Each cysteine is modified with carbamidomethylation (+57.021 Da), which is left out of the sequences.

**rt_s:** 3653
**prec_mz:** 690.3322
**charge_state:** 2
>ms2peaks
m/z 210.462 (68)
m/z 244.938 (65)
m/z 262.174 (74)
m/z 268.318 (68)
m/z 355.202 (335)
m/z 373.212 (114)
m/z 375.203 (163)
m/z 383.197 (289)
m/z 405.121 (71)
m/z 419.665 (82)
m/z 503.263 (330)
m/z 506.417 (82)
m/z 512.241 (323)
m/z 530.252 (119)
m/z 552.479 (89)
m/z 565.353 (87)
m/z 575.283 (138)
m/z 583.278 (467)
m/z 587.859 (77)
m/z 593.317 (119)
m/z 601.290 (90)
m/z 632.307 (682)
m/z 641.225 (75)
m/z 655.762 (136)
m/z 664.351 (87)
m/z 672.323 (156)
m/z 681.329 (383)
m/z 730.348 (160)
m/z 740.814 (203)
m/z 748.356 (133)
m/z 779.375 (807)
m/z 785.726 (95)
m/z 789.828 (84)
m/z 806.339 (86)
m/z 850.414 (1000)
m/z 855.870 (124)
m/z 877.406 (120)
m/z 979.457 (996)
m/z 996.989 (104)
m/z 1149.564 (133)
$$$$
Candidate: ETGIEAFEQEAR
Assignment confidence: very strong
Modified residues: none; Molecular formula: C58H90N16O23; Calculated monoisotopic mass: 1378.6365 Da; Intensity explained: 72%; Bonds covered: 7 of 11; Protein match: Metabotropic glutamate receptor 3 (GRM3, Q14832); Measured neutral mass: 1378.650 Da; Termini: one end was not made by the enzyme
Peak identities:
  375.203 y3
  383.197 b4-H2O
  503.263 y4
  512.241 b5-H2O
  530.252 b5
  575.283 y10 2+
  583.278 b6-H2O
  601.290 b6
  632.307 y5
  681.329 precursor-H2O 2+
  730.348 b7-H2O
  748.356 b7
  779.375 y6
  850.414 y7
  877.406 b8
  979.457 y8
  1149.564 y10

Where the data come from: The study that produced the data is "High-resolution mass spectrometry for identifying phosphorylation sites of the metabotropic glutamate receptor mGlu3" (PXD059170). The sample was prepared from Homo sapiens. The sample: strain: HEK293F; material: purified mGlu3-beta-arrestin1-scFv30 protein complex; genotype: co-expression of FLAG-mGlu3, beta-arrestin1-scFv30 and GRK2; medium: SMM293-TII expression medium; time: 48 h post-transfection; extract: Fe-NTA phosphopeptide enrichment of tryptic digest. The protease used was trypsin. These are CID spectra acquired on Orbitrap Fusion.